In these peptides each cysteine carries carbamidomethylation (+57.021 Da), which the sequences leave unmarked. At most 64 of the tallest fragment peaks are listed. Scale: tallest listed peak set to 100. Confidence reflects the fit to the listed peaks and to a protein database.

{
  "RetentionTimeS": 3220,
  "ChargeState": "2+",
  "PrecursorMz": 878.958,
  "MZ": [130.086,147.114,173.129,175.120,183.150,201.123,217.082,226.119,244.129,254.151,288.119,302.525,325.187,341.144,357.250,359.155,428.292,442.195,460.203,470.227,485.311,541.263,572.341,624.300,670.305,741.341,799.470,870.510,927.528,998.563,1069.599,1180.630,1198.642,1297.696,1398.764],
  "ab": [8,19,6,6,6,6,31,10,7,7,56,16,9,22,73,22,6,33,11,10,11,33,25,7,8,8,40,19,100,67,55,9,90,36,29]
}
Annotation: 147.114 (y1 +K) | 357.250 (y3 +PL) | 428.292 (y4 +A) | 485.311 (y5 +G) | 572.341 (y6 +S) | 799.470 (y9 +GGL) | 870.510 (y10 +A) | 927.528 (y11 +G) | 998.563 (y12 +A) | 1069.599 (y13 +A) | 1198.642 (y14 +E) | 1297.696 (y15 +V) | 1398.764 (y16 +T) | 217.082 (b2 +TD) | 288.119 (b3 +A) | 359.155 (b4 +A) | 460.203 (b5 +T) | 130.086 (y1-NH3) | 1180.630 (y14-H2O) | 341.144 (b4-H2O) | 442.195 (b5-H2O) | 541.263 (b6-H2O) | 670.305 (b7-H2O) | 741.341 (b8-H2O) | 173.129 (internal TV-CO) | 201.123 (internal TV) | 226.119 (internal GAP) | 244.129 (internal AAT)
Interpretation: TDAATVEAAGAGGLSGAPLK
Estimated probability: 0.99
Molecular formula: C74H125N21O28
Explained intensity: 93%
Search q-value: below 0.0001
From protein: Dihydroorotate dehydrogenase (quinone) (pyrD, A0A147F7L2)
Protein positions: 254-273

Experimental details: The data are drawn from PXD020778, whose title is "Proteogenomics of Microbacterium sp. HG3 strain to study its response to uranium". The sample analysed here came from Microbacterium sp. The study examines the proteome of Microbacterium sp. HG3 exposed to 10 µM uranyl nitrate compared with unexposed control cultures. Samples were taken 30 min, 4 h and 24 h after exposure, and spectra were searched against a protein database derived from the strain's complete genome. Recorded for this sample: strain: HG3. Enzymatic digestion was performed using trypsin. For these measurements the instrument was Q Exactive HF.